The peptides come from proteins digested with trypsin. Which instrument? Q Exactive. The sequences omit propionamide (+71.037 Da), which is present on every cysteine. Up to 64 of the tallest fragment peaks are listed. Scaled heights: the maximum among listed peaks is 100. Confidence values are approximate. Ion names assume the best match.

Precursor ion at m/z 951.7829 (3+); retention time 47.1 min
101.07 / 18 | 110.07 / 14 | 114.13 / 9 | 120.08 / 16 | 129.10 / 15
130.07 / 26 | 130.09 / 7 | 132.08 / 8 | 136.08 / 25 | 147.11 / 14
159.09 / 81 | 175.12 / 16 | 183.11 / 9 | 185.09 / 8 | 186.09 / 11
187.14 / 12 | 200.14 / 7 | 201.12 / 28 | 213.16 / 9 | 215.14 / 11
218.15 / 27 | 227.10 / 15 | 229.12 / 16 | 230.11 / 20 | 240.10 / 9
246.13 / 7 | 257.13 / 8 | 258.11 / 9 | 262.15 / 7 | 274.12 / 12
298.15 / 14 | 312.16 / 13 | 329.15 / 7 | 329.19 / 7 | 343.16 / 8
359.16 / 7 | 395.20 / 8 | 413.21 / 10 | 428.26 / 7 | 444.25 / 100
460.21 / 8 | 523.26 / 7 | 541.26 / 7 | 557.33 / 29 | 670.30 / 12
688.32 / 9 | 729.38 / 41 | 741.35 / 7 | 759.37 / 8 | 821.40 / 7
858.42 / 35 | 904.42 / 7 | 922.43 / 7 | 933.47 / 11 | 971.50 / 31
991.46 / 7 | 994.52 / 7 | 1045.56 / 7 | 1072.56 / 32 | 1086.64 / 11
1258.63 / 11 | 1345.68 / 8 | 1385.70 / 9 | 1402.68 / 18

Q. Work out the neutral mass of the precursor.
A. 2852.327 Da, obtained as 3 × (m/z − 1.00728).

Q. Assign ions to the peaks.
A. imm Q at 101.07; y1-H2O at 129.10; y1-NH3 at 130.09; imm Y at 136.08; y1 at 147.11; imm W at 159.09; internal-QG at 186.09; internal-TL-CO at 187.14; y2-H2O at 200.14; a2 at 201.12; internal-TL at 215.14; y2 at 218.15; internal-PE at 227.10; b2 at 229.12; internal-TQ at 230.11; internal-QE-H2O at 240.10; internal-SW-CO at 246.13; internal-QQ at 257.13; internal-QE at 258.11; internal-SW at 274.12; b3-H2O at 312.16; internal-QEA at 329.15; y3-H2O at 329.19; internal-TQE at 359.16; b4-H2O at 413.21; y4 at 444.25; internal-TTQE at 460.21; b5-H2O at 541.26; y5 at 557.33; b6-H2O at 670.30; b6 at 688.32; y7 at 729.38; b7-H2O at 741.35; y15-NH3++ at 821.40; y8 at 858.42; b8-H2O at 904.42; b8 at 922.43; y9 at 971.50; y10 at 1072.56; y11 at 1258.63; y12 at 1345.68; y13 at 1402.68

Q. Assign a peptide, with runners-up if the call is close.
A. EVTTQEAYSWQQGSWTLEGDLPEAK [almost certain]

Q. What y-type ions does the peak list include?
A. y1, y2, y4, y5, y7, y8, y9, y10, y11, y12 and y13.